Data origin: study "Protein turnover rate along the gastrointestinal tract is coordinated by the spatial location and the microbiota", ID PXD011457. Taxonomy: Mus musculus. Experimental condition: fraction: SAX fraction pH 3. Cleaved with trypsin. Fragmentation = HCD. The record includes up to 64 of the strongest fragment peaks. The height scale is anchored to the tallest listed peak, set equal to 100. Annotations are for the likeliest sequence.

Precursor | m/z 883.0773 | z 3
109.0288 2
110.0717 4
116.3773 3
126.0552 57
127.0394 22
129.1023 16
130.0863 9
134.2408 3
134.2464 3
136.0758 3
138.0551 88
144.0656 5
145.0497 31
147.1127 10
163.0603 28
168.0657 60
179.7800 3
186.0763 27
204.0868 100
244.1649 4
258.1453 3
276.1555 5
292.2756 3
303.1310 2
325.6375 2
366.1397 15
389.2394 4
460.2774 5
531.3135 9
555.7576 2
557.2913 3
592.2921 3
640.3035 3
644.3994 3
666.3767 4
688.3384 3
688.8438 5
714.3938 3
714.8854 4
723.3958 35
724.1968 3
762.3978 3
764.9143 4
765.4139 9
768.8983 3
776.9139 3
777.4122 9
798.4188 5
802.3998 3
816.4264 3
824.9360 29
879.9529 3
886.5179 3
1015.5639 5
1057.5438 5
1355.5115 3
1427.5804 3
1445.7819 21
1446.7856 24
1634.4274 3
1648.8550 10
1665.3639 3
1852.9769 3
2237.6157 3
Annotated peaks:
147.1127	y1 +K
276.1555	y2 +E
389.2394	y3 +L
460.2774	y4 +A
531.3135	y5 +A
644.3994	y6 +L
886.5179	y8 +EI
1015.5639	y9 +E
666.3767	y12++ +STK
303.1310	b3 +NST
802.3998	b7
1057.5438	b10 +LAA
129.1023	y1-H2O
130.0863	y1-NH3
258.1453	y2-H2O
138.0551	HexNAc fragment oxonium
144.0656	HexNAc fragment oxonium
168.0657	HexNAc-2H2O oxonium
186.0763	HexNAc-H2O oxonium
204.0868	HexNAc oxonium
366.1397	HexHexNAc oxonium
723.3958	Y0++
824.9360	Y1++
1445.7819	Y0
1648.8550	Y1
1446.7856	Y0 isotope
Possible identities:
1. NSTKEEILAALEK carrying about 1200 Da of N-glycan of unsettled composition, taking the precursor as the M+1 isotope peak	0.90
Precursor neutral mass: 2646.210 Da